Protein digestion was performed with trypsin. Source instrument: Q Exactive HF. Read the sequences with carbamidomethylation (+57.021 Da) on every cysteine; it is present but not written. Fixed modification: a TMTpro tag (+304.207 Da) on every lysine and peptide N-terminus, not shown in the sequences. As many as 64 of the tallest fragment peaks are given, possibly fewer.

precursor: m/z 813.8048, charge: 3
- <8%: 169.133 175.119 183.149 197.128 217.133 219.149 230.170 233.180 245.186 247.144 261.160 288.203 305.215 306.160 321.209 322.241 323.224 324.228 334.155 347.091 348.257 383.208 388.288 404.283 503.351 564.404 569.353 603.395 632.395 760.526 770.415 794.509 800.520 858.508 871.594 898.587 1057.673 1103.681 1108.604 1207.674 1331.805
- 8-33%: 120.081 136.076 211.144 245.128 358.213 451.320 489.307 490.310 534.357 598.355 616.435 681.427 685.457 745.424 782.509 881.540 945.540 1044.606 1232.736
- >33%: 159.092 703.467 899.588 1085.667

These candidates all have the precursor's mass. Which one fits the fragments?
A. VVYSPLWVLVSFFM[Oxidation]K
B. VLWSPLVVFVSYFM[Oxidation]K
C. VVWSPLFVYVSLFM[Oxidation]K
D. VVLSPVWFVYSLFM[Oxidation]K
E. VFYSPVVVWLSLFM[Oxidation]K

D, peptide VVLSPVWFVYSLFM[Oxidation]K.

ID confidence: high, 99%
Explained peaks:
120.08,F immonium
136.08,Y immonium
159.09,W immonium
169.13,int PV-CO
197.13,int PV
219.15,int FV-CO
247.14,int FV
261.16,int LF
305.22,intact tag
306.16,int WF-CO
334.16,int WF
383.21,int PVW
404.28,b1
451.32,y1
503.35,b2
534.36,y2-CH4SO
598.36,y2
616.44,b3
681.43,y3-CH4SO
685.46,b4-H2O
703.47,b4
745.42,y3
782.51,b5-H2O
794.51,y4-CH4SO
800.52,b5
858.51,y4
871.59,a6
881.54,y5-CH4SO
899.59,b6
945.54,y5
1044.61,y6-CH4SO
1057.67,a7
1085.67,b7
1108.60,y6
1207.67,y7
1232.74,b8
1331.81,b9